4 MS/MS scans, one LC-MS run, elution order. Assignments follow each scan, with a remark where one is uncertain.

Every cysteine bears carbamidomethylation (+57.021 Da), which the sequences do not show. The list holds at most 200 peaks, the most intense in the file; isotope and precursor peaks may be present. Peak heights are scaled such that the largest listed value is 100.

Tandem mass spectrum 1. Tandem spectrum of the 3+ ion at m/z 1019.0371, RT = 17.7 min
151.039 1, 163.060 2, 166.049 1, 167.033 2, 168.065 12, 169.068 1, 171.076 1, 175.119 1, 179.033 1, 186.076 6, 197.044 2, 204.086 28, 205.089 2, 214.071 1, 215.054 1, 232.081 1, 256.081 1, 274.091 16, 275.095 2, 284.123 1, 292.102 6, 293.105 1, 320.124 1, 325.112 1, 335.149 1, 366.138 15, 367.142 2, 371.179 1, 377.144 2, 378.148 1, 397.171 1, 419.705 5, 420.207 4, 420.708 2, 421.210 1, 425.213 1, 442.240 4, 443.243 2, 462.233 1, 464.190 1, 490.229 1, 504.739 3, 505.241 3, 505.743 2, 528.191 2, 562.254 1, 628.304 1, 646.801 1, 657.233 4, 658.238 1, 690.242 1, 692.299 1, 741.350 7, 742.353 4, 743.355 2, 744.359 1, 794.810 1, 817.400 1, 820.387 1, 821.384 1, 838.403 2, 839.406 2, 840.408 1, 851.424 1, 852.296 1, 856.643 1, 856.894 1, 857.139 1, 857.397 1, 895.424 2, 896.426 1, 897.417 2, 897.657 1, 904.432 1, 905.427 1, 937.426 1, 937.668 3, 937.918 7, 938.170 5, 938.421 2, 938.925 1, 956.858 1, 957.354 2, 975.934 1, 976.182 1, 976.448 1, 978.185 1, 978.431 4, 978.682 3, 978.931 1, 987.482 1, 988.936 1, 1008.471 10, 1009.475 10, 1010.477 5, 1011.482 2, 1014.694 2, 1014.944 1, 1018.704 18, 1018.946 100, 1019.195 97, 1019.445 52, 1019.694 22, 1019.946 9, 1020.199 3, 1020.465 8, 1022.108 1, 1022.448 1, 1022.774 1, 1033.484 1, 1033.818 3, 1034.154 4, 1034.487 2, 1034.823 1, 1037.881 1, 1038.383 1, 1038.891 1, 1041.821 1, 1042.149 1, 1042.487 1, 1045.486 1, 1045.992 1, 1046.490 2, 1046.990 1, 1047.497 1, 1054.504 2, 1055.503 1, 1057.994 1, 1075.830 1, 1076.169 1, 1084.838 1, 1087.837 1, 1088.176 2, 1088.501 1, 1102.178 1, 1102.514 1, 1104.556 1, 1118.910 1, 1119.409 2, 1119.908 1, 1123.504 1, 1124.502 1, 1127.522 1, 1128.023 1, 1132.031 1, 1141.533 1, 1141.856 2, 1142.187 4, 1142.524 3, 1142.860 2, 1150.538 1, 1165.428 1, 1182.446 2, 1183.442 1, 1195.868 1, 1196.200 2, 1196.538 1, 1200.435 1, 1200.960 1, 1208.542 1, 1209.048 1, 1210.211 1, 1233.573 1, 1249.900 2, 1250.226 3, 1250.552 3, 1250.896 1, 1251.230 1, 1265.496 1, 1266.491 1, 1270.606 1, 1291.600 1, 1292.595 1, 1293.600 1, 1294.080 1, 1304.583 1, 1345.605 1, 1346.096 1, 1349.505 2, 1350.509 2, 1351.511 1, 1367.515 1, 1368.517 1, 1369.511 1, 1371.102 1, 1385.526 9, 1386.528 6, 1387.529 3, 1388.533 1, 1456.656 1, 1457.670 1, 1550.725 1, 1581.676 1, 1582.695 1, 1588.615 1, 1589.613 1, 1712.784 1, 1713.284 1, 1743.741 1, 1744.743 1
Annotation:
y1	175.119
y2	335.149
y3	464.190
y5	692.299
oxonium HexNAc-2H2O	168.065
oxonium HexNAc-H2O	186.076
oxonium HexNAc	204.086
oxonium NeuAc-H2O	274.091
oxonium NeuAc	292.102
oxonium HexHexNAc	366.138
oxonium Hex2HexNAc	528.191
oxonium HexHexNAcNeuAc	657.233
Y4++	956.858
Y5++	1037.881
Y0	1182.446
Y1	1385.526
oxonium HexNAc-2H2O 13C	169.068
oxonium HexNAc 13C	205.089
oxonium NeuAc-H2O 13C	275.095
oxonium NeuAc 13C	293.105
oxonium HexHexNAc 13C	367.142
oxonium HexHexNAcNeuAc 13C	658.238
Y4++ 13C	957.354
Y5++ 13C	1038.383
Y5++ 13C2	1038.891
Y0 13C	1183.442
Y1 13C	1386.528
Y1 13C2	1387.529
Y1 13C3	1388.533
Potential peptides:
1. N(+1872.65)CTDIDECR	0.90
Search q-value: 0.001; Measured neutral mass: 3054.089 Da; Order not shown by the fragments: N1-D4, I5-D6

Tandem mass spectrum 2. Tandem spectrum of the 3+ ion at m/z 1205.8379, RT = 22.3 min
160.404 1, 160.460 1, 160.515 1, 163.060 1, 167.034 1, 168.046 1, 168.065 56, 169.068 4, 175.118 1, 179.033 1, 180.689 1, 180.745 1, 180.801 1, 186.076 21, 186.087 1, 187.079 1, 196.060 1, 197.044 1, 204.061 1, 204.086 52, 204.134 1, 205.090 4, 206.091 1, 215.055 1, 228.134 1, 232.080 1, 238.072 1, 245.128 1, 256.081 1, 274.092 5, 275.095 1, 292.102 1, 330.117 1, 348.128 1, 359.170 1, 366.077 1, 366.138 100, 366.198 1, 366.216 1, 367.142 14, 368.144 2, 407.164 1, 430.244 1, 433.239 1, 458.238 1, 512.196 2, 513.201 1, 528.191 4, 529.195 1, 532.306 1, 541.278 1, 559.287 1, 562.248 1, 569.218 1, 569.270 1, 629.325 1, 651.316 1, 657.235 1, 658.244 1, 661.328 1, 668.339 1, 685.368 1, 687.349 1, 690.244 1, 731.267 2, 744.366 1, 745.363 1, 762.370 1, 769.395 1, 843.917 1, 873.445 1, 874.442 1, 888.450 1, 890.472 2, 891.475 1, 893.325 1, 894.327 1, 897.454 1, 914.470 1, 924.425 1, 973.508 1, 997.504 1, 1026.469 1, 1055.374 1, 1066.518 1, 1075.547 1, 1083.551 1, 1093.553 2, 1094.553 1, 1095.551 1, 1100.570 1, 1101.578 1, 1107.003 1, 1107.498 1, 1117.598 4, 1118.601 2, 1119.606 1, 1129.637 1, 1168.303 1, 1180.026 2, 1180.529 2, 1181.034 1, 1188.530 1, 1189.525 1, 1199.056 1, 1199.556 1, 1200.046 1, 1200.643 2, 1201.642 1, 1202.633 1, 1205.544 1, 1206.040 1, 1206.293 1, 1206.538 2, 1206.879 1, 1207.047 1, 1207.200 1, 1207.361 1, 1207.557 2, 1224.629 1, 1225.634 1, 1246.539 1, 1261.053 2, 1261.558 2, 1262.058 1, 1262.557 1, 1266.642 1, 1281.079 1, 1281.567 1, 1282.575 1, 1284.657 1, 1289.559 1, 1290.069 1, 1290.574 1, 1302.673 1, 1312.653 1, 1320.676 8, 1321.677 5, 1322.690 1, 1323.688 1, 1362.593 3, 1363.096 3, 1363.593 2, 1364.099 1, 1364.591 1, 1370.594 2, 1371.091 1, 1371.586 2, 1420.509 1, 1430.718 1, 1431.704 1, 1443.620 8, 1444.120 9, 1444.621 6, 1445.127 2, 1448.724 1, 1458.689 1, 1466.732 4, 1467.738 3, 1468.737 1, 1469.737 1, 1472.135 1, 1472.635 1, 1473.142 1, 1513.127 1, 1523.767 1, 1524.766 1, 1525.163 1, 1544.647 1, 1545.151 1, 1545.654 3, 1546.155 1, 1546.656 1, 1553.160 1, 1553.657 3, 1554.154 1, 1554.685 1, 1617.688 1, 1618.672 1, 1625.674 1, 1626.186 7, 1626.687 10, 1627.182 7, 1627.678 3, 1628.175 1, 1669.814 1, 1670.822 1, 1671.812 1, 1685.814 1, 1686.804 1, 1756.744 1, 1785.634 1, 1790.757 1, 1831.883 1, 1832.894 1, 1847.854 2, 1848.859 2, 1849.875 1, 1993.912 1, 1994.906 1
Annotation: none
Potential peptides: no confident match
Measured neutral mass: 3614.492 Da

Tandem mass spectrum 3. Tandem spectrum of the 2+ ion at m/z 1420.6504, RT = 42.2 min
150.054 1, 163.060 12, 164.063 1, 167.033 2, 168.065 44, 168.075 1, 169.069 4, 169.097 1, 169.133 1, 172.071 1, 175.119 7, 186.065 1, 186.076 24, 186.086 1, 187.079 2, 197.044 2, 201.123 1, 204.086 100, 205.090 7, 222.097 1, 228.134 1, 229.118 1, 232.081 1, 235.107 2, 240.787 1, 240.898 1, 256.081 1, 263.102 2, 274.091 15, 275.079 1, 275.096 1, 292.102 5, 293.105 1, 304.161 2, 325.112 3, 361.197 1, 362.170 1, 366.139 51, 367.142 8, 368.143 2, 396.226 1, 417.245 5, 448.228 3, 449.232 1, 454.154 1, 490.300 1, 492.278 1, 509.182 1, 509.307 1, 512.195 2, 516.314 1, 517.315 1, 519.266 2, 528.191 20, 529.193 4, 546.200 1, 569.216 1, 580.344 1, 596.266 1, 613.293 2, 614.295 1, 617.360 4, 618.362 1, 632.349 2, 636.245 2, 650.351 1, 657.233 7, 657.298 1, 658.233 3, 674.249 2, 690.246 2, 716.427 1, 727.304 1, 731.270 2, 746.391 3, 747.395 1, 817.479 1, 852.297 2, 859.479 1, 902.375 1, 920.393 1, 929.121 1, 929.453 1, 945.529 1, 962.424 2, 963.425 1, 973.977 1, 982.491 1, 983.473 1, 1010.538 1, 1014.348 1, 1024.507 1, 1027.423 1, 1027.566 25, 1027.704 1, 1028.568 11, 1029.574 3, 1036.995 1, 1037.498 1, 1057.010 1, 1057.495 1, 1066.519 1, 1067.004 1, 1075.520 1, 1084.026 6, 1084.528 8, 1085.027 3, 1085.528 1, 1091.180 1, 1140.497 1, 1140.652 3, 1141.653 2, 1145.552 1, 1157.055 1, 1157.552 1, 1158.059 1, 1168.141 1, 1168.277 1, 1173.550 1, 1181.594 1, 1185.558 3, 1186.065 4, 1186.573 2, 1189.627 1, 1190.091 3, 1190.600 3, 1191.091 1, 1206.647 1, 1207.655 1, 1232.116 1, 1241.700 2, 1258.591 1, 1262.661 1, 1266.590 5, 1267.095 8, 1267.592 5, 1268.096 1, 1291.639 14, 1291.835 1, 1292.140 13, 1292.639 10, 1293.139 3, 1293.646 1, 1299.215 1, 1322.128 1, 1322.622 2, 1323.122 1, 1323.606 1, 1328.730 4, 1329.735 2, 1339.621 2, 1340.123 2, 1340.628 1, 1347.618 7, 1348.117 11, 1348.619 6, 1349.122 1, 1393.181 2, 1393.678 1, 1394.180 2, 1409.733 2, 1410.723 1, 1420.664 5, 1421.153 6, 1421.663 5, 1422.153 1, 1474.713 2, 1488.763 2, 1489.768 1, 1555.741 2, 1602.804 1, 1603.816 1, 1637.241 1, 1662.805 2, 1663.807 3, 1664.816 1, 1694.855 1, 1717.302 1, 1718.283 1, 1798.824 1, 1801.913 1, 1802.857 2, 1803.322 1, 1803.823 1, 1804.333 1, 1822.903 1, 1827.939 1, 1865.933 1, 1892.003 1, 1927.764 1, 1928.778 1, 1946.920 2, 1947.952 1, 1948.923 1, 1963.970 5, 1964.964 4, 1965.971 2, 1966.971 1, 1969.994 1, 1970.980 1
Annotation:
y1	175.119
y2	361.197
y3	448.228
y4	519.266
y5	632.349
y6	746.391
y7	859.479
y9	1027.566
y10	1140.652
y11	1241.700
y12	1328.730
y13	1488.763
y14	1602.804
b2	263.102
b3	362.170
b5	636.245
a2	235.107
oxonium HexNAc-2H2O	168.065
oxonium HexNAc-H2O	186.076
oxonium HexNAc	204.086
oxonium HexHexNAc	366.139
oxonium HexHexNAcFuc	512.195
oxonium Hex2HexNAc	528.191
Y1++	1084.026
Y1+Fuc++	1157.055
Y2++	1185.558
Y2+Fuc++	1258.591
Y3++	1266.590
Y4++	1347.618
Y0	1963.970
internal PA	169.097
internal LN	228.134
internal NC	275.079
internal PALN	396.226
internal PALNL	509.307
internal PALNLA	580.344
oxonium HexNAc-2H2O 13C	169.069
oxonium HexNAc-H2O 13C	187.079
oxonium HexNAc 13C	205.090
oxonium HexHexNAc 13C	367.142
oxonium HexHexNAc 13C2	368.143
y3 13C	449.232
oxonium Hex2HexNAc 13C	529.193
y6 13C	747.395
y9 13C	1028.568
y9 13C2	1029.574
Y1++ 13C	1084.528
Y1++ 13C2	1085.027
Y1++ 13C3	1085.528
y10 13C	1141.653
Y1+Fuc++ 13C	1157.552
Y1+Fuc++ 13C2	1158.059
Y2++ 13C	1186.065
Y2++ 13C2	1186.573
Y3++ 13C	1267.095
Y3++ 13C2	1267.592
Y3++ 13C3	1268.096
y12 13C	1329.735
Y4++ 13C	1348.117
Y4++ 13C2	1348.619
Y4++ 13C3	1349.122
y13 13C	1489.768
y14 13C	1603.816
Y0 13C	1964.964
Y0 13C2	1965.971
Y0 13C3	1966.971
Potential peptides:
1. DFVNCSTLPALNLASWR carrying about 876 Da of N-glycan of unsettled composition	0.90
Measured neutral mass: 2839.286 Da

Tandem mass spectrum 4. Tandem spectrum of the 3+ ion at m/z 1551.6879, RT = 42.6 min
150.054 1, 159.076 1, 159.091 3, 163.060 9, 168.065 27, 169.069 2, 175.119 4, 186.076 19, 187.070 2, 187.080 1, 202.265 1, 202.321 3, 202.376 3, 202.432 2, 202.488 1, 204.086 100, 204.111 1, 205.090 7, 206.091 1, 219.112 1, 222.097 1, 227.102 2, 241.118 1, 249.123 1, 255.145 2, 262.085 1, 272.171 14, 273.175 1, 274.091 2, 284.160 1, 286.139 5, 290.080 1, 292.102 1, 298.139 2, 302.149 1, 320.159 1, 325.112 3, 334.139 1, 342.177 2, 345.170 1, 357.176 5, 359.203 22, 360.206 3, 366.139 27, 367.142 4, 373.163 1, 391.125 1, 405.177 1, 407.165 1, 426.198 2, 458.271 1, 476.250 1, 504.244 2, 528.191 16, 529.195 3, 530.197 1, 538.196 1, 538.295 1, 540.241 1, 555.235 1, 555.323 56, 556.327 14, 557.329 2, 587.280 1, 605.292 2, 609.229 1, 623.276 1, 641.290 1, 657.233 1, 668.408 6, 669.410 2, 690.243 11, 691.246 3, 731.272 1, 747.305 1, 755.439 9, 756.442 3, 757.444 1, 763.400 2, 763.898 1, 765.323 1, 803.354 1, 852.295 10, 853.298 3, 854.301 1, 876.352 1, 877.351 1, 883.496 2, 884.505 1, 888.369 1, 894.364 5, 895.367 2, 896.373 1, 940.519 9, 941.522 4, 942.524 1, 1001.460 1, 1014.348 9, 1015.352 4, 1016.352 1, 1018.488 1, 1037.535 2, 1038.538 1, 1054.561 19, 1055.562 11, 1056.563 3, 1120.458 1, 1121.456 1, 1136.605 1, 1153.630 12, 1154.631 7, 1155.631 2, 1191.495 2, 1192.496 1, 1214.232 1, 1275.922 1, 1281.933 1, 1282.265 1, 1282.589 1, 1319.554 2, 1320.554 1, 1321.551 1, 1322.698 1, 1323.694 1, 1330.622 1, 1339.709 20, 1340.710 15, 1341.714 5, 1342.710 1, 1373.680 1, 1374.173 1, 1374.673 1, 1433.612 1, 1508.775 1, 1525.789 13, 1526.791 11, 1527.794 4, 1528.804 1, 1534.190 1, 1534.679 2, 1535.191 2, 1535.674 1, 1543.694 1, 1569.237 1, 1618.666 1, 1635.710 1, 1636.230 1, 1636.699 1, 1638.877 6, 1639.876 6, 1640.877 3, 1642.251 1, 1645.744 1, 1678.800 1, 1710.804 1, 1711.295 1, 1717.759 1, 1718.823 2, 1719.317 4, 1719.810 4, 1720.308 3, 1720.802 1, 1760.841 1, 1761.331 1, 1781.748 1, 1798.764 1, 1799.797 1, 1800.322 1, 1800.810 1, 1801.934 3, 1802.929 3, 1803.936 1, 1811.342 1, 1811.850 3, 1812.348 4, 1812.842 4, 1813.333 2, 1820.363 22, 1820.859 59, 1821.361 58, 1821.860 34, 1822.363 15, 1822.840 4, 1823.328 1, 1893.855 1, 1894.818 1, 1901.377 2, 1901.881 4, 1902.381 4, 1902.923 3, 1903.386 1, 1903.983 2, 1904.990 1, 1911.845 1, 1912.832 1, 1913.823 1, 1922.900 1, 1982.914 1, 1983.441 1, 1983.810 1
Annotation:
y1	175.119
y2	272.171
y3	359.203
y5	555.323
y6	668.408
y7	755.439
y8	883.496
y9	940.519
y10	1054.561
y11	1153.630
y12	1339.709
y13	1525.789
y13++	763.400
y14	1638.877
y15	1801.934
b2	187.070
b3	286.139
b4	357.176
b5	504.244
b6	605.292
b7	765.323
b8	894.364
b10	1120.458
b11	1191.495
b12	1319.554
b17	1911.845
y2-NH3	255.145
y3-NH3	342.177
y5-NH3	538.295
y10-NH3	1037.535
y11-NH3	1136.605
b6-H2O	587.280
b7-H2O	747.305
b8-H2O	876.352
a2	159.076
a5	476.250
oxonium HexNAc-2H2O	168.065
oxonium HexNAc-H2O	186.076
oxonium HexNAc	204.086
oxonium HexHexNAc	366.139
oxonium Hex2HexNAc	528.191
Y0++	1718.823
Y1++	1820.363
internal AF	219.112
internal EP	227.102
internal FT	249.123
internal TC	262.085
internal PVS	284.160
internal CE	290.080
internal PEA	298.139
internal AFT-H2O	302.149
internal AFT	320.159
internal WW-CO	345.170
internal WW	373.163
internal TCE	391.125
internal PEAQ	426.198
internal FTCE	538.196
internal PEAQN	540.241
internal PEAQNT	641.290
Imm-W	159.091
oxonium HexNAc-2H2O 13C	169.069
oxonium HexNAc-H2O 13C	187.080
oxonium HexNAc 13C	205.090
oxonium HexNAc 13C2	206.091
y2 13C	273.175
y3 13C	360.206
oxonium HexHexNAc 13C	367.142
oxonium Hex2HexNAc 13C	529.195
oxonium Hex2HexNAc 13C2	530.197
y5 13C	556.327
y5 13C2	557.329
y6 13C	669.410
y7 13C	756.442
y7 13C2	757.444
y13++ 13C	763.898
b8-H2O 13C	877.351
y8 13C	884.505
b8 13C	895.367
b8 13C2	896.373
y9 13C	941.522
y9 13C2	942.524
y10-NH3 13C	1038.538
y10 13C	1055.562
y10 13C2	1056.563
b10 13C	1121.456
y11 13C	1154.631
y11 13C2	1155.631
b11 13C	1192.496
b12 13C	1320.554
b12 13C2	1321.551
y12 13C	1340.710
y12 13C2	1341.714
y12 13C3	1342.710
y13 13C	1526.791
y13 13C2	1527.794
y13 13C3	1528.804
y14 13C	1639.876
y14 13C2	1640.877
Y0++ 13C	1719.317
Y0++ 13C2	1719.810
Y0++ 13C3	1720.308
y15 13C	1802.929
y15 13C2	1803.936
Y1++ 13C	1820.859
Y1++ 13C2	1821.361
Y1++ 13C3	1821.860
Potential peptides:
1. DAVAFTCEPEAQN(+1216.42)TTYLWWVNGQSLPVSPR	0.90
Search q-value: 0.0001; Measured neutral mass: 4652.042 Da; Order not shown by the fragments: D1-A2, P9-E10, N13-T15, P26-V27

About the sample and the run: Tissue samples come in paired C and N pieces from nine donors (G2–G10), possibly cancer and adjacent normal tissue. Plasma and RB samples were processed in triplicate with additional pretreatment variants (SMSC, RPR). Proteins digested either in solution (ISD) or by protein aggregation capture (PAC); optional plasma pretreatments coded SMSC and RPR; LC-MS/MS proteomics. Digestion protease: trypsin. Fragmented by HCD.